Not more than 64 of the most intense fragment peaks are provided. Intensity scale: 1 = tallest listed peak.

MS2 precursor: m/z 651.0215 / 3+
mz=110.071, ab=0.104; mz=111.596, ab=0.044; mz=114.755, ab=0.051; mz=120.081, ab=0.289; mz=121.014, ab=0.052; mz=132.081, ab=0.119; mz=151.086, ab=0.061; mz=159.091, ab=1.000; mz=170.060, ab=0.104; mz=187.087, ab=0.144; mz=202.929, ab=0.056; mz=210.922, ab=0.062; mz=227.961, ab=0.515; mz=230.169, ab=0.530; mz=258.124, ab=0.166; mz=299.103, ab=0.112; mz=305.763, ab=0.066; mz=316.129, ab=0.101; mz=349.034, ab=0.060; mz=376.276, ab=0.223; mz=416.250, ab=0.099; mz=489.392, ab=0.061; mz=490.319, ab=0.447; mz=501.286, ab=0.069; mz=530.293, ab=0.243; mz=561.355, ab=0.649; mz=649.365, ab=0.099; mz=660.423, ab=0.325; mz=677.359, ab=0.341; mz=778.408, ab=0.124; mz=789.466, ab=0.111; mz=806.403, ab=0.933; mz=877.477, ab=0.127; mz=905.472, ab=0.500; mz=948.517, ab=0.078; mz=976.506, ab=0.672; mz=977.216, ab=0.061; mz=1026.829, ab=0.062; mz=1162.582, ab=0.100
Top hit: (tmt)-WNFEVAWEVANK(tmt)
Probability: 0.99
Mods: a TMT 6/10/11-plex tag on the N-terminus and a TMT 6/10/11-plex tag on K12; Molecular formula: C87[13C]8H137N19[15N]2O23; Theoretical neutral mass: 1950.0405 Da; Precursor mass error: +1.1 ppm; Explained intensity: 80%; Cleavages seen: 11 of 11; Organism: Drosophila melanogaster; Stretches of unproven order: none
Fragment matches:
mz=110.071, ab=0.104, assignment=unknown; mz=111.596, ab=0.044, assignment=unknown; mz=114.755, ab=0.051, assignment=unknown; mz=120.081, ab=0.289, assignment=F immonium; mz=121.014, ab=0.052, assignment=unknown; mz=132.081, ab=0.119, assignment=unknown; mz=151.086, ab=0.061, assignment=unknown; mz=159.091, ab=1.000, assignment=W immonium; mz=170.060, ab=0.104, assignment=unknown; mz=187.087, ab=0.144, assignment=unknown; mz=202.929, ab=0.056, assignment=unknown; mz=210.922, ab=0.062, assignment=unknown; mz=227.961, ab=0.515, assignment=unknown; mz=230.169, ab=0.530, assignment=cleaved tag; mz=258.124, ab=0.166, assignment=AW internal; mz=299.103, ab=0.112, assignment=unknown; mz=305.763, ab=0.066, assignment=unknown; mz=316.129, ab=0.101, assignment=WE internal; mz=349.034, ab=0.060, assignment=unknown; mz=376.276, ab=0.223, assignment=y1+; mz=416.250, ab=0.099, assignment=b1+; mz=489.392, ab=0.061, assignment=unknown; mz=490.319, ab=0.447, assignment=y2+; mz=501.286, ab=0.069, assignment=unknown; mz=530.293, ab=0.243, assignment=b2+; mz=561.355, ab=0.649, assignment=y3+; mz=649.365, ab=0.099, assignment=a3+; mz=660.423, ab=0.325, assignment=y4+; mz=677.359, ab=0.341, assignment=b3+; mz=778.408, ab=0.124, assignment=a4+; mz=789.466, ab=0.111, assignment=y5+; mz=806.403, ab=0.933, assignment=b4+; mz=877.477, ab=0.127, assignment=a5+; mz=905.472, ab=0.500, assignment=b5+; mz=948.517, ab=0.078, assignment=a6+; mz=976.506, ab=0.672, assignment=b6+; mz=977.216, ab=0.061, assignment=unknown; mz=1026.829, ab=0.062, assignment=unknown; mz=1162.582, ab=0.100, assignment=b7+

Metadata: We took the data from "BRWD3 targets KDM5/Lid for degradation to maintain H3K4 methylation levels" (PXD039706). The sample comes from Drosophila melanogaster. Sample conditions: material: embryos; time: 18-24 h after egg laying; extract: anti-HA immunoprecipitation; mixed conditions: BRWD3-HA IP and Oregon-R control IP, 3 replicates each. Protease for the digest: trypsin. Spectra were acquired by HCD fragmentation; the instrument was Orbitrap Fusion.